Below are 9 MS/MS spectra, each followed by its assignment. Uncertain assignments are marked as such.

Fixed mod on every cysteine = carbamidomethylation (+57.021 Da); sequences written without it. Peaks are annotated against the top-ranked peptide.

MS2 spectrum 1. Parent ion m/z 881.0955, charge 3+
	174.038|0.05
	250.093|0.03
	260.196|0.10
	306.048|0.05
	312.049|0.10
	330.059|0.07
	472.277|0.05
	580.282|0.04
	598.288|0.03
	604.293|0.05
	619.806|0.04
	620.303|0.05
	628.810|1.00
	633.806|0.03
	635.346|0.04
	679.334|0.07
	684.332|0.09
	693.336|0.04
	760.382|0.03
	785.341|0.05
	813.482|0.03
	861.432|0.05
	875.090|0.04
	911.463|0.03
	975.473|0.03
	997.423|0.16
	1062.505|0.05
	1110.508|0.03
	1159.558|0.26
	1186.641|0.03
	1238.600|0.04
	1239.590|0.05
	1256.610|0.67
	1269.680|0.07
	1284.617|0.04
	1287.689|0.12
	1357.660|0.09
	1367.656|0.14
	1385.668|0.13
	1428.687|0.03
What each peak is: nothing assigned
Leading candidate: unidentified

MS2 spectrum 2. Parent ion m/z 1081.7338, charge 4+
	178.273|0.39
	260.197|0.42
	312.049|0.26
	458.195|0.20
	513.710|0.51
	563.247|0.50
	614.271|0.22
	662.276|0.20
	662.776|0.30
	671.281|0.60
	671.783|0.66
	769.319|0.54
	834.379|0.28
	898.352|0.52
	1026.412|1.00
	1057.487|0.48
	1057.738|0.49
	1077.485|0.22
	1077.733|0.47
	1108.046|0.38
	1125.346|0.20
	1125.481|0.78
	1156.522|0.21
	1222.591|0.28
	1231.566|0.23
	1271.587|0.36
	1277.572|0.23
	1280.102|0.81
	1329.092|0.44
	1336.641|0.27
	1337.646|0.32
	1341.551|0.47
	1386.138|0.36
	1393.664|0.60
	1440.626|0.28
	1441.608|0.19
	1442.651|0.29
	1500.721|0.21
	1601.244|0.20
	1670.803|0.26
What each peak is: nothing assigned
Leading candidate: no peptide assigned

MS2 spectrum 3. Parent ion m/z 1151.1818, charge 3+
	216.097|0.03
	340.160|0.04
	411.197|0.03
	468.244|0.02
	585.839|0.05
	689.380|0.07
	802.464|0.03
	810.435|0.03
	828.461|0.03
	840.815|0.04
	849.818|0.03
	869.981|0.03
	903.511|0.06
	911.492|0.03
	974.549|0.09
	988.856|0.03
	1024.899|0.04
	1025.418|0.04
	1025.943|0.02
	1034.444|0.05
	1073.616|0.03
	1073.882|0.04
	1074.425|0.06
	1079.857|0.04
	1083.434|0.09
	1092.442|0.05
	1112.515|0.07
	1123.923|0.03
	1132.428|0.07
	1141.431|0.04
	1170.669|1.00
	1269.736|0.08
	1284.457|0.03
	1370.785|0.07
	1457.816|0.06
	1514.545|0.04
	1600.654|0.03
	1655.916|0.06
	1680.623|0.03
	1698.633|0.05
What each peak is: nothing assigned
Leading candidate: no confident match

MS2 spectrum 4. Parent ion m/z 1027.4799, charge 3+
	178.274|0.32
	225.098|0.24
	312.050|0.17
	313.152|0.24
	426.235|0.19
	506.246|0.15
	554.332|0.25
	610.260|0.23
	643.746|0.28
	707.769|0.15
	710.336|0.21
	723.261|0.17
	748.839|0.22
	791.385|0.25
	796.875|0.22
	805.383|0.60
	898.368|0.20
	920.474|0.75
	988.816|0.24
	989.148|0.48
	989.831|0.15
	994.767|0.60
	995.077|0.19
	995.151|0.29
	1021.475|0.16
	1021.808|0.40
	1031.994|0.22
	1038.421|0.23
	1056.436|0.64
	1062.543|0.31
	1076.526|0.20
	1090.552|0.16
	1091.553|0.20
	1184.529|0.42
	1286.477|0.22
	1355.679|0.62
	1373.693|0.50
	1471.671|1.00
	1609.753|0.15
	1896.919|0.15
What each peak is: nothing assigned
Leading candidate: not identified

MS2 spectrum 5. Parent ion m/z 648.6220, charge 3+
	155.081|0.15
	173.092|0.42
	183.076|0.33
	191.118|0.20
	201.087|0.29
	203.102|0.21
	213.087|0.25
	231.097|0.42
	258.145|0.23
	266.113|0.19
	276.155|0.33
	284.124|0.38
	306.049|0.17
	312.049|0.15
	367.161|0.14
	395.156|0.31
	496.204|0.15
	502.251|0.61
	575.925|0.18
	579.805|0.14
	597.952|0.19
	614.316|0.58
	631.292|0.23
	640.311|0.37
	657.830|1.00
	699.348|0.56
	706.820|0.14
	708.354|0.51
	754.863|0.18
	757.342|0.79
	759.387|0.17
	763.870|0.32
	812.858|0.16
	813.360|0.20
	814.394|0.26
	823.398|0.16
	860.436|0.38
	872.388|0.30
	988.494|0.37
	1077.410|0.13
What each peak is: 276.155 -> y2 +EK | 203.102 -> y3^2 +E | 502.251 -> y4 +P | 631.292 -> y5 +E | 759.387 -> y6 +K | 860.436 -> y7 +T | 988.494 -> y8 +Q | 579.805 -> y10^2 +AV | 706.820 -> y12^2 +SS(+79.97) | 757.342 -> y13^2 +T | 872.388 -> y15^2 +TE | 201.087 -> b2 +EA | 258.145 -> y2-H2O | 614.316 -> y11-H3PO4^2 | 657.830 -> y12-H3PO4^2 | 708.354 -> y13-H3PO4^2 | 812.858 -> y14-H2O^2 | 823.398 -> y15-H3PO4^2 | 183.076 -> b2-H2O | 284.124 -> b3-H2O | 173.092 -> a2 | 213.087 -> internal TE-H2O | 231.097 -> internal TE | 813.360 -> y14-H2O^2 isotope
Leading candidate: EATETSS(+79.97)AVQTKEPEEK
Probability correct: 0.85
Alternatives: EATETS(+79.97)SAVQTKEPEEK, 0.15
Mods: phosphorylation on S7
Calculated mass: 1942.8409 Da
Precursor mass error: +1.7 ppm
Intensity explained: 70%

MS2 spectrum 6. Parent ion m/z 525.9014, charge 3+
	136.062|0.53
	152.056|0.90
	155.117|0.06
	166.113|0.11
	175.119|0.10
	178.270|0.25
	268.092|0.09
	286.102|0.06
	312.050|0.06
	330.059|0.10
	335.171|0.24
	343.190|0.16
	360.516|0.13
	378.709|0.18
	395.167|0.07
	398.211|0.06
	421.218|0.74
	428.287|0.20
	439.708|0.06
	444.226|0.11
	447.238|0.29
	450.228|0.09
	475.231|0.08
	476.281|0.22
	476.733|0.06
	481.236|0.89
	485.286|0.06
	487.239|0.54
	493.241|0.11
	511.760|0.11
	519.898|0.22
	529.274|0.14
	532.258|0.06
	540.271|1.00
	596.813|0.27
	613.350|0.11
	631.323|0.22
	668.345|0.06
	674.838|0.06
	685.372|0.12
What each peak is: 175.119 -> y1 +R | 166.113 -> y2^2 +R | 685.372 -> y6 | 343.190 -> y6^2 | 378.709 -> y7^2 +A | 447.238 -> y8^2 +H | 511.760 -> y9^2 +E | 540.271 -> y10^2 +G | 596.813 -> y11^2 +I | 398.211 -> y11^3 | 668.345 -> y6-NH3 | 631.323 -> y12-H3PO4^2 | 674.838 -> y13-H3PO4^2 | 286.102 -> b3-H3PO4 | 493.241 -> precursor-H3PO4^3 | 519.898 -> precursor-H2O^3 | 395.167 -> internal GEHA
Leading candidate: ESS(+79.97)IGEHAPGAERR
Probability correct: 0.90
Alternatives: ES(+79.97)SIGEHAPGAERR, 0.10
Mods: phosphorylation on S3
Calculated mass: 1574.6838 Da
Precursor mass error: -0.9 ppm
Intensity explained: 36%

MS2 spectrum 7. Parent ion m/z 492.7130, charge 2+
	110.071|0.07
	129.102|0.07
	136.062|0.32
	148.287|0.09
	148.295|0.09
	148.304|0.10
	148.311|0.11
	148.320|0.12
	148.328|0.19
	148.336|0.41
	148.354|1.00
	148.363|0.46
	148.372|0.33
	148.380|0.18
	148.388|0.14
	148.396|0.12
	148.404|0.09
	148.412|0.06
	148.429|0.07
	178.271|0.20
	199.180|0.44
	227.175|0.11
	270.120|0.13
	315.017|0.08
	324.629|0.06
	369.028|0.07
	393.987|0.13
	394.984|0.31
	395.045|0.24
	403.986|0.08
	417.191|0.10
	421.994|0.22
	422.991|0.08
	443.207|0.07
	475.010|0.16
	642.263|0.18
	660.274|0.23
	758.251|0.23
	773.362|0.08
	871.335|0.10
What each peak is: 270.120 -> y2 +HN | 417.191 -> y3 +F | 758.251 -> y6 +S(+79.97)SS | 871.335 -> y7 +L | 227.175 -> b2 +IL | 660.274 -> y6-H3PO4 | 773.362 -> y7-H3PO4 | 199.180 -> a2 | 110.071 -> Imm-H
Leading candidate: ILS(+79.97)SSFHN
Probability correct: 0.50
Alternatives: ILSS(+79.97)SFHN, 0.25; ILSSS(+79.97)FHN, 0.20

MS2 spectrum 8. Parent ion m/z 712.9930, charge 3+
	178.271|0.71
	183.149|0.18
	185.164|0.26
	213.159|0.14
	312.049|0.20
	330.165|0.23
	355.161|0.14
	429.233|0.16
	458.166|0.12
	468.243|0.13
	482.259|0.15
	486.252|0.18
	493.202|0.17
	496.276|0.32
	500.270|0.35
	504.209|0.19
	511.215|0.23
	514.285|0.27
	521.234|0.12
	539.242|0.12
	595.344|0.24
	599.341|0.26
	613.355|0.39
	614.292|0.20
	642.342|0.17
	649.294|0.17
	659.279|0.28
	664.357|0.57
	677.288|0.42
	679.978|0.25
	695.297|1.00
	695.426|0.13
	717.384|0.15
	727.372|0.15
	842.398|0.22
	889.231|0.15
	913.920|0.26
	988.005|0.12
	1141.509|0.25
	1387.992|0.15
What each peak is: nothing assigned
Leading candidate: not identified

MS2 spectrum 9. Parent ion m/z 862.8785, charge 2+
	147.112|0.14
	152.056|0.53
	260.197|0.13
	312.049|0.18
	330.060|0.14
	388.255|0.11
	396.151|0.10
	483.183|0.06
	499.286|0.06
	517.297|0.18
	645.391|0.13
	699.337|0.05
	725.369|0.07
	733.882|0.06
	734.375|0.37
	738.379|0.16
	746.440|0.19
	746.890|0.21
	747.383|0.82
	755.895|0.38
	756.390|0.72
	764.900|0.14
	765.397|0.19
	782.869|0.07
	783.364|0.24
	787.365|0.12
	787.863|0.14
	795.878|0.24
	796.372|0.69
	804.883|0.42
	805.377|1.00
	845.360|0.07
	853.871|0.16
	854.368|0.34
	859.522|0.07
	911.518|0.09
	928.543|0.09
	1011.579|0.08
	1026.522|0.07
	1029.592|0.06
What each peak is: 147.112 -> y1 +K | 260.197 -> y2 +I | 388.255 -> y3 +Q | 517.297 -> y4 +E | 645.391 -> y5 +K | 746.440 -> y6 +T | 859.522 -> y7 +L | 1026.522 -> y8 +S(+79.97) | 499.286 -> y4-H2O | 928.543 -> y8-H3PO4 | 1029.592 -> y9-H3PO4 | 699.337 -> y12-H3PO4^2 | 853.871 -> precursor-H2O^2 | 854.368 -> precursor-NH3^2
Leading candidate: QTNS(+79.97)STS(+79.97)LTKEQIK
Probability correct: 0.60
Alternatives: QTNSS(+79.97)TS(+79.97)LTKEQIK, 0.15; QT(+79.97)NSSTS(+79.97)LTKEQIK, 0.15

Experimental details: Species listed for the study: Saccharomyces cerevisiae and Homo sapiens. Analysis was carried out on Orbitrap Fusion Lumos.